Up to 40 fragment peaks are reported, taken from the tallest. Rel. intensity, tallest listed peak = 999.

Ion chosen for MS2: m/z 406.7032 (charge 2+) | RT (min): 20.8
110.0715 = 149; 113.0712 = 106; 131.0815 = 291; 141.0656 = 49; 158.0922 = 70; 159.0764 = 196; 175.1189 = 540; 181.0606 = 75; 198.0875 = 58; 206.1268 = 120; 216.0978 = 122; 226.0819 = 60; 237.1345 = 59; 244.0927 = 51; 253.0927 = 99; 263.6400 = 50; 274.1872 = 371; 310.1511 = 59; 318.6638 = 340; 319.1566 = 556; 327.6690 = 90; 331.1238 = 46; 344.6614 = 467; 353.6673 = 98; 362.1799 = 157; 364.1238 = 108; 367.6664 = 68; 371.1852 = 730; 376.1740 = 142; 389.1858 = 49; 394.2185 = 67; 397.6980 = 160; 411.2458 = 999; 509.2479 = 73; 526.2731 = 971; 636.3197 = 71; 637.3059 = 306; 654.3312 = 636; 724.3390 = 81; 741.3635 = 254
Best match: ASQDHVR [0.99]
Elemental formula: C32H53N13O12; Mass error: -2.2 ppm; Backbone bonds with an ion: 6 of 6; Protein match: Nitric oxide synthase-interacting protein (NOSIP, Q9Y314); Residues: 106-112
Ions assigned: 110.0715 imm(H), 131.0815 a2, 141.0656 b2-H2O, 158.0922 y1-NH3, 159.0764 b2, 175.1189 y1, 198.0875 int SQ-H2O, 216.0978 int SQ, 237.1345 int HV, 244.0927 int QD, 253.0927 int DH, 263.6400 y4++, 274.1872 y2, 318.6638 y5-H2O++, 319.1566 y5-NH3++, 327.6690 y5++, 331.1238 int SQD, 362.1799 y6-H2O++, 371.1852 y6++, 394.2185 y3-NH3, 397.6980 p-H2O++, 411.2458 y3, 509.2479 y4-NH3, 526.2731 y4, 636.3197 y5-H2O, 637.3059 y5-NH3, 654.3312 y5, 724.3390 y6-NH3, 741.3635 y6

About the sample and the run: The biological source of the sample is Homo sapiens. Fragmentation type: HCD.